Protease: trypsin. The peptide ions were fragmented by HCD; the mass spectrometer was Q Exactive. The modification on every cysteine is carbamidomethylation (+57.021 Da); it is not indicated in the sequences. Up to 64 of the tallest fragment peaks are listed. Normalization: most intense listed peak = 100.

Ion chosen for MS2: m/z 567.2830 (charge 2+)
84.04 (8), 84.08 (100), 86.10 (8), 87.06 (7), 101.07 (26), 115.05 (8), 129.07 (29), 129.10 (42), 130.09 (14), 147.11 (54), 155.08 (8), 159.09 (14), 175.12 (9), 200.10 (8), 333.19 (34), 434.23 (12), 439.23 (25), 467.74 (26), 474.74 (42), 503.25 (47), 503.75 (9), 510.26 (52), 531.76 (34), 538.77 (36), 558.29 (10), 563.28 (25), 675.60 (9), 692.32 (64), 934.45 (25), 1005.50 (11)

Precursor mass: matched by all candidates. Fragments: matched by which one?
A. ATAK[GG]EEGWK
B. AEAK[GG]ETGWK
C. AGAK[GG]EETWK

C fits best. Matches among the b and y ions: 3 for A, 3 for B and 10 for C.

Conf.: 0.99
Peak annotations:
ion	m/z
y1	147.11
y2	333.19
y4	563.28
y5	692.32
y6++	467.74
y7	1005.50
y7++	503.25
y8++	531.76
b2	129.07
b3	200.10
y1-H2O	129.10
y1-NH3	130.09
a2	101.07
Imm-E-H2O	84.04
Imm-K-NH3	84.08
Imm-W	159.09